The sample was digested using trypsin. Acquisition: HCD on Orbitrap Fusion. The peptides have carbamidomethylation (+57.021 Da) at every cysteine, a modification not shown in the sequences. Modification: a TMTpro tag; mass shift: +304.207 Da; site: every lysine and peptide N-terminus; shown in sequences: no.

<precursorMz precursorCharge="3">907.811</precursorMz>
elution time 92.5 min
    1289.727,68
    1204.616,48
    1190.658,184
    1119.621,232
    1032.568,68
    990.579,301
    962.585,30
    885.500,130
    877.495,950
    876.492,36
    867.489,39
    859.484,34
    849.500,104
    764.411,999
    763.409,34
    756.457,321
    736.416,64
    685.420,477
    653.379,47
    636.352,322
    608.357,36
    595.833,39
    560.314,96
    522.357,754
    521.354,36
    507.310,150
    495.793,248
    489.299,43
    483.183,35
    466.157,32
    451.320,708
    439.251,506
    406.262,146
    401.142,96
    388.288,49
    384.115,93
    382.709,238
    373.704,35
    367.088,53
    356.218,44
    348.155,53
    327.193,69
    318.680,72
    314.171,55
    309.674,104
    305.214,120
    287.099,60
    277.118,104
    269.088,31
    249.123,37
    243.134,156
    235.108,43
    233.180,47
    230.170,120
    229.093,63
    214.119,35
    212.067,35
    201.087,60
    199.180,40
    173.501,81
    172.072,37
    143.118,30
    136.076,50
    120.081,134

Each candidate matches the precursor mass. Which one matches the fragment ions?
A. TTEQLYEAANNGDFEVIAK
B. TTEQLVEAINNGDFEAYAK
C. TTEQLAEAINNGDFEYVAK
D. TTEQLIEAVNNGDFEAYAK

Candidate D. Matched ions (b and y): 7 for A, 13 for B, 7 for C and 16 for D.

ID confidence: 0.99
Explained peaks: [(451.32, "y1"), (522.36, "y2"), (685.42, "y3"), (756.46, "y4"), (885.50, "y5"), (1032.57, "y6"), (1204.62, "y8"), (406.26, "b1"), (507.31, "b2"), (636.35, "b3"), (764.41, "b4"), (877.50, "b5"), (990.58, "b6"), (1119.62, "b7"), (1190.66, "b8"), (1289.73, "b9"), (867.49, "y5-H2O"), (489.30, "b2-H2O"), (859.48, "b5-H2O"), (608.36, "a3"), (736.42, "a4"), (849.50, "a5"), (962.59, "a6"), (172.07, "int(NG)"), (201.09, "int(EA)"), (214.12, "int(VN)"), (229.09, "int(NN)"), (235.11, "int(AY)"), (243.13, "int(IE)"), (249.12, "int(FE-CO)"), (277.12, "int(FE)"), (287.10, "int(NGD)"), (314.17, "int(IEA)"), (348.16, "int(FEA)"), (356.22, "int(LIE)"), (401.14, "int(NNGD)"), (120.08, "Imm-F"), (136.08, "Imm-Y"), (305.21, "intact tag")]